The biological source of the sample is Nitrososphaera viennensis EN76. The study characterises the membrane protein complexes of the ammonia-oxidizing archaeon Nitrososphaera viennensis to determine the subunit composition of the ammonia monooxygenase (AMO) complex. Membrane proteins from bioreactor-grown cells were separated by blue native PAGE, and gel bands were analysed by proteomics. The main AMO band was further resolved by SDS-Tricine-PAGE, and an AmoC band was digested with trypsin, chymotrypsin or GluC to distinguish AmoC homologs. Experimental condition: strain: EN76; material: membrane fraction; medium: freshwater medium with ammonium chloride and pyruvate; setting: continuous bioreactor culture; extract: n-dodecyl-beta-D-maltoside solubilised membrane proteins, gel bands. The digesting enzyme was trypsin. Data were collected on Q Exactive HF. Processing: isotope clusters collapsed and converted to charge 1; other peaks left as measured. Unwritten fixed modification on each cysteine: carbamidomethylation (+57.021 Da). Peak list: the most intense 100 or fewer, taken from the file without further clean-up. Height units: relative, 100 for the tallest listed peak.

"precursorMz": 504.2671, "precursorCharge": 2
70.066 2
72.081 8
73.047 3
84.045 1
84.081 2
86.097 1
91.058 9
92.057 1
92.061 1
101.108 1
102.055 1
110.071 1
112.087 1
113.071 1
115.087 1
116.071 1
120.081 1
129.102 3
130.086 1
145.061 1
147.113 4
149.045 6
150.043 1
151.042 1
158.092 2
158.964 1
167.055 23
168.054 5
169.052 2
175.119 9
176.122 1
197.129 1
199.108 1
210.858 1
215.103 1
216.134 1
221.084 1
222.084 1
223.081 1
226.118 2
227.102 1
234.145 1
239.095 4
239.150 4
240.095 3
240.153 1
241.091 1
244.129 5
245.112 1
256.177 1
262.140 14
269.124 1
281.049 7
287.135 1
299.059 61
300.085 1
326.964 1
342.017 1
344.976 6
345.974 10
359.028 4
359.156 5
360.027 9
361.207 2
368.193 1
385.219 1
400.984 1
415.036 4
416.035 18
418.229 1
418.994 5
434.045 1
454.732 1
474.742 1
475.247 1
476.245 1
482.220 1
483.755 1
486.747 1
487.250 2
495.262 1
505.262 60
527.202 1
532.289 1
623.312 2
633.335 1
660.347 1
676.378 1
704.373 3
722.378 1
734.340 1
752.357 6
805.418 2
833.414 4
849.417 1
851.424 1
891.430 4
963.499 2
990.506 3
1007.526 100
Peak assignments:
| m/z | ion |
|---|---|
| 72.081 | imm(V) |
| 84.045 | imm(E-H2O) |
| 102.055 | imm(E) |
| 112.087 | imm(R-NH3) |
| 120.081 | imm(F) |
| 158.092 | y1-NH3 |
| 175.119 | y1 |
| 176.122 | y1 iso1 |
| 239.150 | b2-NH3 |
| 240.153 | b2-NH3 iso1 |
| 256.177 | b2 |
| 287.135 | y2-NH3 |
| 368.193 | b3-NH3 |
| 385.219 | b3 |
| 454.732 | y7²⁺ |
| 476.245 | y4 |
| 495.262 | precursor-H2O²⁺ |
| 532.289 | b4 |
| 623.312 | y5 |
| 633.335 | b5 |
| 676.378 | a6 |
| 704.373 | b6 |
| 734.340 | y6-H2O |
| 752.357 | y6 |
| 805.418 | a7 |
| 833.414 | b7 |
| 891.430 | y7-NH3 |
| 1007.526 | precursor |
Leading candidate: VREFTAER [highly likely]
Elemental formula: C43H70N14O14; Monoisotopic mass: 1006.5196 Da; Explained intensity: 34%; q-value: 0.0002; From protein: Stomatin-like protein (NVIE_014050, A0A060HG84); Protein positions: 105-112; Precursor neutral mass: 1006.520 Da